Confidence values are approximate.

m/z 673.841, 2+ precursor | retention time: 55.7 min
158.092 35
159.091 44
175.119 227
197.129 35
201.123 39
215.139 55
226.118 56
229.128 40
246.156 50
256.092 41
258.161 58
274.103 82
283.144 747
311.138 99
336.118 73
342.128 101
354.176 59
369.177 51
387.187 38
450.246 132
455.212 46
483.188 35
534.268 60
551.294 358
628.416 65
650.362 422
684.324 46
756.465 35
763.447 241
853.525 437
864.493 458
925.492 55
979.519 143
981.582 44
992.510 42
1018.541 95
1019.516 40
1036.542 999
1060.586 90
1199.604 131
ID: FYGDTLVTGFAR [confident, 99%]
Formula: C63H91N15O18
Backbone bonds with an ion: 10 of 11
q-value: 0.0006
Measured neutral mass: 1345.667 Da
Specificity: one end was not made by the enzyme
Ions assigned:
1036.542: y10
283.144: a2
864.493: y8
650.362: y6
551.294: y5
763.447: y7
175.119: y1
979.519: y9
450.246: y4
1199.604: y11
311.138: b2
274.103: GDT internal
336.118: YGD internal
534.268: y5-NH3
215.139: TL internal
246.156: y2
256.092: GDT-H2O internal
1019.516: y10-NH3
229.128: y2-NH3
201.123: VT internal
387.187: GDTL internal
197.129: TL-H2O internal
483.188: b4
158.092: y1-NH3

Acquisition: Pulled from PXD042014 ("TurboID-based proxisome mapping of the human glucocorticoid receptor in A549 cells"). Sampled organism(s): Homo sapiens. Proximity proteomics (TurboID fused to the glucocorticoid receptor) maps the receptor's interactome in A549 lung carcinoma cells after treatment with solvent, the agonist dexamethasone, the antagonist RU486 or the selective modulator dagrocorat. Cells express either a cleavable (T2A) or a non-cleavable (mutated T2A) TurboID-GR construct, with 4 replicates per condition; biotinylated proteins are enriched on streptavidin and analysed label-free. Conditions of this sample: strain: A549; material: cells; extract: streptavidin pull-down of biotinylated proteins. Proteins were cut into peptides with trypsin. Fragmentation: HCD; instrument: Q Exactive HF.